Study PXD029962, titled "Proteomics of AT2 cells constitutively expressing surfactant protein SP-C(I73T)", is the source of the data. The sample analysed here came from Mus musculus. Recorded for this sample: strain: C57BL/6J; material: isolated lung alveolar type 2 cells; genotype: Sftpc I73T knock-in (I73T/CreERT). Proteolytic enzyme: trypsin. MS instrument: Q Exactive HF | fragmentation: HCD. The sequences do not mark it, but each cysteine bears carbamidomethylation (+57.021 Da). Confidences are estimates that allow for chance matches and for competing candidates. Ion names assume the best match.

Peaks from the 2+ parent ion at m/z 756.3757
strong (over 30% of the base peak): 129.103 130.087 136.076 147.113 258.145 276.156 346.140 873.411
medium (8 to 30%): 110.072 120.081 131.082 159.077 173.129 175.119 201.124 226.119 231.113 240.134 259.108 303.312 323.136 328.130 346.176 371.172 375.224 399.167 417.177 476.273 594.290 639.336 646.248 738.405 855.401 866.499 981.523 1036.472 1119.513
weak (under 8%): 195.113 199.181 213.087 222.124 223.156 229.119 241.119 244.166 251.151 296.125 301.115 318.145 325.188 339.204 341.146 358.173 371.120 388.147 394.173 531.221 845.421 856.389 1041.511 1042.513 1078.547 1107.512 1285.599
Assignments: 120.081 is imm(F), 129.103 is y1-H2O+, 130.087 is y1-NH3+, 131.082 is internal-SA-CO, 136.076 is imm(Y), 147.113 is y1+, 159.077 is internal-SA, 173.129 is internal-TV-CO, 201.124 is internal-TV, 229.119 is internal-VE, 231.113 is a2+, 258.145 is y2-H2O+, 259.108 is b2+, 276.156 is y2+, 301.115 is internal-AND, 318.145 is a3+, 328.130 is b3-H2O+, 346.140 is b3+, 358.173 is internal-NDK, 375.224 is y3+, 388.147 is internal-SAND, 399.167 is b4-H2O+, 417.177 is b4+, 476.273 is y4+, 531.221 is b5+, 639.336 is y5+, 646.248 is b6+, 738.405 is y6+, 845.421 is a8+, 855.401 is b8-H2O+, 856.389 is b8-NH3+, 866.499 is y7+, 873.411 is b8+, 981.523 is y8+, 1036.472 is b9+, 1078.547 is y9-NH3+, 1119.513 is b10-H2O+
Hits:
  [Gln->pyro-Glu]-QFSANDKVYTVEK: 99%
Molecular formula: C68H102N16O23
Calculated mass: 1510.7304 Da
Precursor mass error: +4.3 ppm
Matched intensity: 77%
Backbone bonds with an ion: 11 of 12
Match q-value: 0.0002
Protein: Phosphoglucomutase-1 (Pgm1, Q9D0F9)
Residues whose order the peaks leave open: Q1-F2